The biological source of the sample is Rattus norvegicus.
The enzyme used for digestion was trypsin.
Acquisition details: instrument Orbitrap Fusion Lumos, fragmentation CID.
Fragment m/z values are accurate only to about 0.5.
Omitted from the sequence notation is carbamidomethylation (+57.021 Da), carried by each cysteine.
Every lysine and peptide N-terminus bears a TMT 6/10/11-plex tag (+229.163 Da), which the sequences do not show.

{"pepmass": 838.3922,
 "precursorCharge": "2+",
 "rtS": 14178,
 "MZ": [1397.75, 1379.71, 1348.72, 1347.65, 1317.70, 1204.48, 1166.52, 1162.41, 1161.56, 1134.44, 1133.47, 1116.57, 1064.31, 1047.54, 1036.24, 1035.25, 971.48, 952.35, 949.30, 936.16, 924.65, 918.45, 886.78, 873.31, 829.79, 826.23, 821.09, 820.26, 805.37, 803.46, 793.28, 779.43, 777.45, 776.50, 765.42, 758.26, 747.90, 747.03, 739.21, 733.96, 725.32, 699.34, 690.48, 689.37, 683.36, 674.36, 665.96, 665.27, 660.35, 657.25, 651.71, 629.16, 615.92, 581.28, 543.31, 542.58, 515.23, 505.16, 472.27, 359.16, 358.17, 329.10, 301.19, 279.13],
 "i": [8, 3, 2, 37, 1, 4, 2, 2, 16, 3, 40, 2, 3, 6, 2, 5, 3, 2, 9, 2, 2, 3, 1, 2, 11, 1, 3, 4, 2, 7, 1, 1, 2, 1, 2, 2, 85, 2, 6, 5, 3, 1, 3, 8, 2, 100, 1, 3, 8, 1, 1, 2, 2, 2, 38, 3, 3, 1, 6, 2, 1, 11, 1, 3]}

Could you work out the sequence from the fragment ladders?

The uncharged mass of the precursor at m/z 838.3922 (2+) is 1674.770 Da.

y ladder (C-terminus first), start = water + proton (19.018):
y2 329.10: +310.08 = a mass that would fit F + Y, or M(+15.99) + Y
y3 515.23: +186.13 = W
y4 629.16: +113.93 = N
y6 873.31: +244.15 = a mass that would fit D + E, or F + P, or L/I + M, or M(+15.99) + P
y8 1133.47: +260.16 = a mass that would fit E + M, or F + L/I, or L/I + M(+15.99), or P + Y
y9 1204.48: +71.01 = A
Subtracting the last y ion from MH+: 471.30 = a mass that would fit E + L/I, or N + Q, after taking off the terminal +229.16

The b-ion series, read from the N-terminus, with a start of 1.007 (one proton):
b1 359.16: +358.15 = E with the terminal +229.16
b2 472.27: +113.11 = L/I
b3 543.31: +71.04 = A
b5 803.46: +260.15 = a mass that would fit E + M, or F + L/I, or L/I + M(+15.99), or P + Y
b6 918.45: +114.99 = D
b7 1047.54: +129.09 = E
b8 1161.56: +114.02 = N
b9 1347.65: +186.09 = W
Difference between MH+ less water and the last b ion: 310.12 = a mass that would fit F + Y, or M(+15.99) + Y

Sequence with mass gaps: ELA<gap 260.15>DENW<gap 310.08>. Leu and Ile weigh the same, so both are written L.

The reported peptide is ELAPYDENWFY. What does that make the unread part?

260.15: PY, 260.116 by calculation
310.08: FY, 310.132 by calculation
The whole peptide comes to 1674.777 Da, against 1674.770 measured.

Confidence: 99%
Fragment ions:
- 329.10: y2
- 359.16: b1
- 472.27: b2
- 515.23: y3
- 543.31: b3
- 629.16: y4
- 803.46: b5
- 873.31: y6
- 918.45: b6
- 1047.54: b7
- 1133.47: y8
- 1134.44: y8 iso1
- 1161.56: b8
- 1162.41: b8 iso1
- 1204.48: y9
- 1347.65: b9
- 1348.72: b9 iso1